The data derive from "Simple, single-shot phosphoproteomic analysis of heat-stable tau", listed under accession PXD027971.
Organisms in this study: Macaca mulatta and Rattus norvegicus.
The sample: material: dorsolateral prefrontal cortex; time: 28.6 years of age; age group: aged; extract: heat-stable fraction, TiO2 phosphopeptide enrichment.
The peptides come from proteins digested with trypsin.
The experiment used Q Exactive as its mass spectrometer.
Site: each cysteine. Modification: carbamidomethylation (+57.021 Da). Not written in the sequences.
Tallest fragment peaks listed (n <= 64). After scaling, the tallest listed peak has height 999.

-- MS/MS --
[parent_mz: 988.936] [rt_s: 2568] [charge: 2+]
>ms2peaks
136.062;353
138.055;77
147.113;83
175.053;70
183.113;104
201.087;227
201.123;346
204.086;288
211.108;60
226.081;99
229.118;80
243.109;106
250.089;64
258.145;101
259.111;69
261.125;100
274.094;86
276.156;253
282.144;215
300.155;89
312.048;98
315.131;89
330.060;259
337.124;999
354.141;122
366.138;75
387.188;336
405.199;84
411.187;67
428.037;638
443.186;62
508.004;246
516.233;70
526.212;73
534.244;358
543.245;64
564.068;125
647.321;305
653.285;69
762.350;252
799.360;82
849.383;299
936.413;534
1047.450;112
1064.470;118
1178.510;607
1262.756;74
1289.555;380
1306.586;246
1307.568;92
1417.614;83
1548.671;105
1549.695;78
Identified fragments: 147.113 y1+ +K | 276.156 y2+ +E | 405.199 y3+ +E | 534.244 y4+ +E | 647.321 y5+ +L | 762.350 y6+ +D | 849.383 y7+ +S | 936.413 y8+ +S | 1064.470 y9+ +Q | 1178.510 y10+ +N | 1306.586 y11+ +Q | 1548.671 y13+ +NQ | 229.118 b2+ +EV | 300.155 b3+ +A | 543.245 b5+ +EN | 799.360 b7+ +QQ | 258.145 y2-H2O+ | 387.188 y3-H2O+ | 516.233 y4-H2O+ | 1047.450 y9-NH3+ | 1289.555 y11-NH3+ | 1417.614 y12-NH3+ | 211.108 b2-H2O+ | 282.144 b3-H2O+ | 411.187 b4-H2O+ | 526.212 b5-NH3+ | 653.285 b6-H2O+ | 201.123 a2+ | 201.087 int AE | 243.109 int NQ | 315.131 int AEN | 443.186 int AENQ
Candidates:
* EVAENQQNQSSDLEEEK 99%
Modifications: none; Bond coverage: 15 of 16; Measured neutral mass: 1975.857 Da; Residues whose order the peaks leave open: E1-V2